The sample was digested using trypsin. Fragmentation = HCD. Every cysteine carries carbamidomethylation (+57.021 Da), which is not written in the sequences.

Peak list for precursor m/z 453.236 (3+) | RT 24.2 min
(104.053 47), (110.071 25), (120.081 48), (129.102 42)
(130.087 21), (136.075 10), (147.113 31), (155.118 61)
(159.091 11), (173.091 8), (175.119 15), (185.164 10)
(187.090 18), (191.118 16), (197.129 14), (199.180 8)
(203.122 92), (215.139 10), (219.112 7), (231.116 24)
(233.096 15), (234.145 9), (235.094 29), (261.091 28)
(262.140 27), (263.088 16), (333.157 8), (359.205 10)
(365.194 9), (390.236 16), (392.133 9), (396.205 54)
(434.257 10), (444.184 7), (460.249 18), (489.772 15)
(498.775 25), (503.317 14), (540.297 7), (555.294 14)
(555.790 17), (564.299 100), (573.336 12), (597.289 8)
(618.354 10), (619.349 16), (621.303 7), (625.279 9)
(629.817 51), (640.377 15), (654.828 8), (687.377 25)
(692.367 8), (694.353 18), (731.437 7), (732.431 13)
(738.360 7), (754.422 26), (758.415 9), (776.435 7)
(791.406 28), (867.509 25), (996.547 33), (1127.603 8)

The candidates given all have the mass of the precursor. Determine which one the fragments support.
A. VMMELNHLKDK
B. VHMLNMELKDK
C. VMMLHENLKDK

Best fit: A
A count of matched b and y ions gives 13 for A, 5 for B and 10 for C.

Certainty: 99%
Annotation:
147.113	y1
262.140	y2
390.236	y3
503.317	y4
640.377	y5
754.422	y6
867.509	y7
434.257	y7++
996.547	y8
498.775	y8++
564.299	y9++
629.817	y10++
231.116	b2
129.102	y1-H2O
130.087	y1-NH3
489.772	y8-H2O++
555.294	y9-H2O++
555.790	y9-NH3++
621.303	y10-NH3++
597.289	b10-H2O++
203.122	a2
233.096	internal-ME-CO
235.094	internal-MM-CO
261.091	internal-ME
263.088	internal-MM
365.194	internal-LNH
392.133	internal-MME
104.053	imm(M)
110.071	imm(H)